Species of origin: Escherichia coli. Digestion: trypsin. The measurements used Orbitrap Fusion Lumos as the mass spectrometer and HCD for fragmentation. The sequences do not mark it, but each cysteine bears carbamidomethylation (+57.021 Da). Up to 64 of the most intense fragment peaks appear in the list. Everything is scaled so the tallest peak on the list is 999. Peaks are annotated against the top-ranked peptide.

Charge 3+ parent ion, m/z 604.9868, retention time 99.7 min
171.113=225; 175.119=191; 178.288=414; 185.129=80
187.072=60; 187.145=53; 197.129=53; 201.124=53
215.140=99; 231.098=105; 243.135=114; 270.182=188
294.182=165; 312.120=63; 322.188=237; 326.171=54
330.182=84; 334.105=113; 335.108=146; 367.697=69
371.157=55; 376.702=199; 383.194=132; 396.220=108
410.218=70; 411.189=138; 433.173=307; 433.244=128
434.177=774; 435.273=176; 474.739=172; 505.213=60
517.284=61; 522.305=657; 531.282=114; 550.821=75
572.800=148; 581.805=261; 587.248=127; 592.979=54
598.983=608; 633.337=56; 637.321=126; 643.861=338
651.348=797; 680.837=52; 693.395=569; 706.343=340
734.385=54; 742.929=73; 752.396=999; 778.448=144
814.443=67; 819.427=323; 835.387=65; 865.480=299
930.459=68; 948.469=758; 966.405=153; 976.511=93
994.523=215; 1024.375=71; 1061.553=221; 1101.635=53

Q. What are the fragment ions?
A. 175.119 y1+ +R | 322.188 y2+ +F | 435.273 y3+ +L | 522.305 y4+ +S | 651.348 y5+ +E | 752.396 y6+ +T | 376.702 y6++ | 865.480 y7+ +L | 433.244 y7++ | 994.523 y8+ +E | 187.072 b2+ +AD | 706.343 b6+ | 819.427 b7+ +I | 410.218 b7++ | 948.469 b8+ +E | 474.739 b8++ | 1061.553 b9+ +L | 531.282 b9++ | 581.805 b10++ +T | 633.337 y5-H2O+ | 734.385 y6-H2O+ | 367.697 y6-H2O++ | 976.511 y8-H2O+ | 930.459 b8-H2O+ | 572.800 b10-H2O++ | 637.321 b11-H2O++ | 680.837 b12-H2O++ | 598.983 parent-H2O+++ | 187.145 LT-CO internal | 197.129 LT-H2O internal | 201.124 SL internal | 215.140 LT internal | 231.098 TE internal | 243.135 IE internal

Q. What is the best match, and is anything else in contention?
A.
#1 ADYKDLIELTESLFR 0.99

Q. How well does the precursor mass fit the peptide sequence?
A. The calculated value is m/z 604.9841, and the resulting error is +4.4 ppm.

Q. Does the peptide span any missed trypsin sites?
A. 1 skipped, after K4.